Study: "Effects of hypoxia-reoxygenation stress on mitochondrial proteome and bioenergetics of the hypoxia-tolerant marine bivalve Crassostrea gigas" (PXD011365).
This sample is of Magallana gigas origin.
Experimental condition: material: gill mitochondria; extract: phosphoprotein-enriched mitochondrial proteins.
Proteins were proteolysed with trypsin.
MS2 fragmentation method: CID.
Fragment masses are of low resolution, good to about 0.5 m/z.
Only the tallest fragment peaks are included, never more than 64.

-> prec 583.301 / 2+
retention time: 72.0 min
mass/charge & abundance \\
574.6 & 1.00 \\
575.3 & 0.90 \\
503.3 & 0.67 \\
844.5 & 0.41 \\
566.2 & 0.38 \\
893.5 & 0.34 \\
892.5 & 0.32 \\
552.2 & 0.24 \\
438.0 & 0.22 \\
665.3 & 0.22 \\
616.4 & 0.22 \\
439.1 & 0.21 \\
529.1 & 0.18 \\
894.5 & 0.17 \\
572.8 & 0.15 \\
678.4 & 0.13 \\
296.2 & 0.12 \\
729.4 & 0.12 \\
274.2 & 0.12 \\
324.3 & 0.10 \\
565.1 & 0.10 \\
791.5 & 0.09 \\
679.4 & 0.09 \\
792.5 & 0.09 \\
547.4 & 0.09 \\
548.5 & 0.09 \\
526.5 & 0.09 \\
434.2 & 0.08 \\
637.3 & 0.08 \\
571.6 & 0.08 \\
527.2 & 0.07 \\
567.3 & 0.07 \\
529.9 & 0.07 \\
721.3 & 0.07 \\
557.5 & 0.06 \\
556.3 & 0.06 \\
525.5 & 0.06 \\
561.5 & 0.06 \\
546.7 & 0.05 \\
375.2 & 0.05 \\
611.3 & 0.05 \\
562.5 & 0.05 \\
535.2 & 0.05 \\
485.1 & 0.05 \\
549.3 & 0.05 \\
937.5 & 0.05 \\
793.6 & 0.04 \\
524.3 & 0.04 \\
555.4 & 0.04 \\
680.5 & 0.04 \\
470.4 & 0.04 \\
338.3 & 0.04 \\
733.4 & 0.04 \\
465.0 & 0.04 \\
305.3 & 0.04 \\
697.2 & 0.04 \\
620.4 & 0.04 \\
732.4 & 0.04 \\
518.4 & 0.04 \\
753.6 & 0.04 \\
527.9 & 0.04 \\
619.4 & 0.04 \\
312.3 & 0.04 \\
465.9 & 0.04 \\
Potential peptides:
#1 LC(cam)TLMIETGK (0.99)
Modifications: carbamidomethylation on C2
Formula: C49H88N12O16S2
Share of listed intensity explained: 23%
Bond coverage: 6 of 9
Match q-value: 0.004
Precursor neutral mass: 1164.587 Da
Assigned peaks:
305.3,y3
434.2,y4
547.4,y5
678.4,y6
791.5,y7
892.5,y8
375.2,b3
619.4,b5
732.4,b6
470.4,b4-H2O
274.2,b2 or y5++
574.6,parent-H2O++